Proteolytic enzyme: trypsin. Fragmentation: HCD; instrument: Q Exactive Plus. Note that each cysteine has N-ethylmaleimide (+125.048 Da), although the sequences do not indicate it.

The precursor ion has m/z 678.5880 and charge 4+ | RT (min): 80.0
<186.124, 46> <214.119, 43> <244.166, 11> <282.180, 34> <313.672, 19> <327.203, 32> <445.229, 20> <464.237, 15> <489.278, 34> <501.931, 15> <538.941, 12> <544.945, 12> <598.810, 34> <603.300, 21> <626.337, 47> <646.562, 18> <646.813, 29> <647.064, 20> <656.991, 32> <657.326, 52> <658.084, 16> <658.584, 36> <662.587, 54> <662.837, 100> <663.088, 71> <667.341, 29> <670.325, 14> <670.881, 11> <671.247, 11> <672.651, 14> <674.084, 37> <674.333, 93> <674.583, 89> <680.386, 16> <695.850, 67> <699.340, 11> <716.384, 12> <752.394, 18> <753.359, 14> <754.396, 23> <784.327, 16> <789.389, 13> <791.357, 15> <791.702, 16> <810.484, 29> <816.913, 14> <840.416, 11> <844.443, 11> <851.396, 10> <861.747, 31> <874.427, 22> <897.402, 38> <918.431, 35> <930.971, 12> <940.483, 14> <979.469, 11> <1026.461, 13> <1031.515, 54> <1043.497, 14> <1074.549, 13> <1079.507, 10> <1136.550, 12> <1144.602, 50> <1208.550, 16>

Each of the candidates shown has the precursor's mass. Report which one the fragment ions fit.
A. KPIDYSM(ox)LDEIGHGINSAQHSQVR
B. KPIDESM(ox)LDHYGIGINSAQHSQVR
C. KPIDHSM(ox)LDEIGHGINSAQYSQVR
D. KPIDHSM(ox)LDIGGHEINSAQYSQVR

Answer: A

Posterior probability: 99%
Fragment annotation:
489.278,y4
626.337,y5
313.672,y5++
754.396,y6
598.810,y11++
667.341,y12++
445.229,y12+++
695.850,y13++
464.237,y13+++
752.394,y14++
501.931,y14+++
816.913,y15++
544.945,y15+++
874.427,y16++
930.971,y17++
753.359,y20+++
791.702,y21+++
861.747,y23+++
646.562,y23++++
851.396,b7
1079.507,b9
1208.550,b10
979.469,b18++
1043.497,b19++
662.587,prec-CH4SO++++
674.084,prec-H2O++++
674.333,prec-NH3++++
646.813,y23++++ isotope
647.064,y23++++ 2nd isotope
662.837,prec-CH4SO++++ isotope
663.088,prec-CH4SO++++ 2nd isotope
674.583,prec-NH3++++ isotope
Likely interfering peptide: HGEEM(ox)AILEYQLHQYR [z=3] - y4 603.300, b6 671.247, y5 716.384, b7 784.327, y6 844.443, b9 1026.461, y8 1136.550